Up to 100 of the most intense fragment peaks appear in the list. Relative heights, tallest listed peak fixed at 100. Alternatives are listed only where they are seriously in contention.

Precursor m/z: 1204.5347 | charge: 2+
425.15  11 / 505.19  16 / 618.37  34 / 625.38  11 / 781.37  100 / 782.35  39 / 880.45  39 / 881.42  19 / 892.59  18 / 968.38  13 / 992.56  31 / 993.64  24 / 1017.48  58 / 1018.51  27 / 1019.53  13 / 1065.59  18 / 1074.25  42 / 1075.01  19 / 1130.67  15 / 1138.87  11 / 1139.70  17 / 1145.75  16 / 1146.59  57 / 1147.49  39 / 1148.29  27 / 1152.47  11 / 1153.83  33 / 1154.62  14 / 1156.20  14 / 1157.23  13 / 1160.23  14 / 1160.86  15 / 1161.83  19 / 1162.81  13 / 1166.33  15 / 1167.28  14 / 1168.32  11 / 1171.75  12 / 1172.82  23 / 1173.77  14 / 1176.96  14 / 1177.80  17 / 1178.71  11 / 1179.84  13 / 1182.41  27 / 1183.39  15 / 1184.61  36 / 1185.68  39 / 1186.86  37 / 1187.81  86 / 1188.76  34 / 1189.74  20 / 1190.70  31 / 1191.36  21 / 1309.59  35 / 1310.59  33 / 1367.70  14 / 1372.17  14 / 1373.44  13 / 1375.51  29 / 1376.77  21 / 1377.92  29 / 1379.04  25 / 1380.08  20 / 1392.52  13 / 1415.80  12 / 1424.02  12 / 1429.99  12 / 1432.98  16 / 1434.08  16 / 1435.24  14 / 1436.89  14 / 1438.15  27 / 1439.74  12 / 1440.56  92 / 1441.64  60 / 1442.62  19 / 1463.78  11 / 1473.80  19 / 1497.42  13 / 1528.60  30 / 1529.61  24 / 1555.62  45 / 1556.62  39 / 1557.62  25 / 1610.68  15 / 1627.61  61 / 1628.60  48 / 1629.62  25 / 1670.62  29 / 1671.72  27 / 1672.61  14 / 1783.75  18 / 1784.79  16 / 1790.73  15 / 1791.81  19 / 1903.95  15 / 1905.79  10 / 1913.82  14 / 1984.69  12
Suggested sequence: NFYAELDDMYEHVYLNESR
Posterior probability: 0.99
PTMs: none
Chemical formula: C107H150N26O36S
Calculated mass: 2407.0427 Da
Precursor mass error: +5.1 ppm
Explained intensity: 49%
Order not fixed by the main ion series: N1-Y3, A4-E5, N16-R19
Assigned peaks:
b3 425.15
y4 505.19
y5 618.37
b5 625.38
y6 781.37
y6 iso1 782.35
y7 880.45
y7 iso1 881.42
y14 2+ 892.59
b8 968.38
y16 2+ 992.56
y8 1017.48
y8 iso1 1018.51
y17 2+ or b17 2+ 1074.25
y9 1146.59
y9 iso1 1147.49
y10 1309.59
y10 iso1 1310.59
b11-H2O 1373.44
y11 1440.56
y11 iso1 1441.64
b12 1528.60
b12 iso1 1529.61
y12 1555.62
y12 iso1 1556.62
b13-NH3 1610.68
b13 1627.61
b13 iso1 1628.60
y13 1670.62
y13 iso1 1671.72
y14 1783.75
y14 iso1 1784.79
b14 1790.73
b14 iso1 1791.81
b15 1903.95

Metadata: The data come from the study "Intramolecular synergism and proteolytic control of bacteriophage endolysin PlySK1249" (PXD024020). Species in the dataset: Streptococcus agalactiae FSL S3-026 and Streptococcus dysgalactiae subsp. equisimilis SK1249. Proteins were cut into peptides with trypsin. Fragment m/z values are accurate only to about 0.5.